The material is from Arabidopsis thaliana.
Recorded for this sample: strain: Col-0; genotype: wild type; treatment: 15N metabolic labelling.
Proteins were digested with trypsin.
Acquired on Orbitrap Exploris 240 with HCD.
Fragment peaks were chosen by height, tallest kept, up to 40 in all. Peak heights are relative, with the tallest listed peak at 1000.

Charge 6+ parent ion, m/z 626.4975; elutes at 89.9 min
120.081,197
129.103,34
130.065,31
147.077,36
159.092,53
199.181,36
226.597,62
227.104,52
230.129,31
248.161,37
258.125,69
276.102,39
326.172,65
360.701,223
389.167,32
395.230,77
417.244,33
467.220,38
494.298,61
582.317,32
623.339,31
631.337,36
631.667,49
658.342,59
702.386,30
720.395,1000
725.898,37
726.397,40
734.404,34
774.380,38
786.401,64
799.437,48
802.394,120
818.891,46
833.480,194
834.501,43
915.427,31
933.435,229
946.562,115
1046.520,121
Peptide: SSPRGWFTFGHASFALLFFFGHIWHGARTLFR - low, 60%
Measured neutral mass: 3752.941 Da
Marked peaks:
120.081,197 "imm F"
129.103,34 "n/a"
130.065,31 "n/a"
147.077,36 "a2+"
159.092,53 "imm W"
199.181,36 "n/a"
226.597,62 "n/a"
227.104,52 "n/a"
230.129,31 "n/a"
248.161,37 "n/a"
258.125,69 "n/a"
276.102,39 "n/a"
326.172,65 "n/a"
360.701,223 "n/a"
389.167,32 "n/a"
395.230,77 "n/a"
417.244,33 "n/a"
467.220,38 "n/a"
494.298,61 "n/a"
582.317,32 "y14+++"
623.339,31 "n/a"
631.337,36 "y15+++"
631.667,49 "y15+++ isotope"
658.342,59 "n/a"
702.386,30 "n/a"
720.395,1000 "n/a"
725.898,37 "y12++"
726.397,40 "y12++ isotope"
734.404,34 "n/a"
774.380,38 "n/a"
786.401,64 "n/a"
799.437,48 "y13++"
802.394,120 "n/a"
818.891,46 "b15++"
833.480,194 "n/a"
834.501,43 "n/a"
915.427,31 "n/a"
933.435,229 "n/a"
946.562,115 "n/a"
1046.520,121 "n/a"
Probable second peptide in the scan: WAMLGVAGM[Oxidation]LLPEVFTK (3+), giving y2+ 248.161, b2+ 258.125, b3+ 389.167, y3+ 395.230, y4+ 494.298, b6+ 658.342, y6+ 720.395, b8+ 786.401, y7+ 833.480, b9+ 933.435, y8+ 946.562, b10+ 1046.520